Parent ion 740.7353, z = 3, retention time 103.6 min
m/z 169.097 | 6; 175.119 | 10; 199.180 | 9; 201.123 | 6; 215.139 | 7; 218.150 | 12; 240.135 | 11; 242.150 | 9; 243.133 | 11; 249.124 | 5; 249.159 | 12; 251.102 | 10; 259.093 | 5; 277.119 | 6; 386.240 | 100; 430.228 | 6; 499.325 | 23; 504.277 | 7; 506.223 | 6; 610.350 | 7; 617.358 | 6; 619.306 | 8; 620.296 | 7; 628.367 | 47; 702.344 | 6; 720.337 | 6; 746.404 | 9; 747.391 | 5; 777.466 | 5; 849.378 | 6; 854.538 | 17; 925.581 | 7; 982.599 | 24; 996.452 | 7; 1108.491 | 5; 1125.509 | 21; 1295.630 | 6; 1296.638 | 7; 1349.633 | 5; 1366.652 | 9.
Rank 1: LYNN[Deamidated]ITFEELGALLEIPAAK
Posterior probability: 50%
Alternative assignments: LYN[Deamidated]NITFEELGALLEIPAAK [45%]
Localization is not certain.
Observed mass: 2219.184 Da
Peak assignments (top candidate):
* 218.150 = y2
* 386.240 = y4
* 499.325 = y5
* 628.367 = y6
* 854.538 = y8
* 925.581 = y9
* 982.599 = y10
* 506.223 = b4
* 619.306 = b5
* 996.452 = b8
* 1125.509 = b9
* 1295.630 = b11
* 1366.652 = b12
* 201.123 = y2-NH3
* 610.350 = y6-H2O
* 702.344 = b6-H2O
* 1108.491 = b9-NH3
* 1349.633 = b12-NH3
* 249.159 = a2
* 169.097 = internal PA
* 215.139 = internal IT
* 240.135 = internal PAA
* 242.150 = internal LGA
* 243.133 = internal EL
* 249.124 = internal TF
* 259.093 = internal EE
* 277.119 = internal FE
* 1296.638 = b11 13C

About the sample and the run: Sample source (organism): Homo sapiens. Protein digestion was performed with trypsin. Data were collected with HCD fragmentation on Q Exactive HF.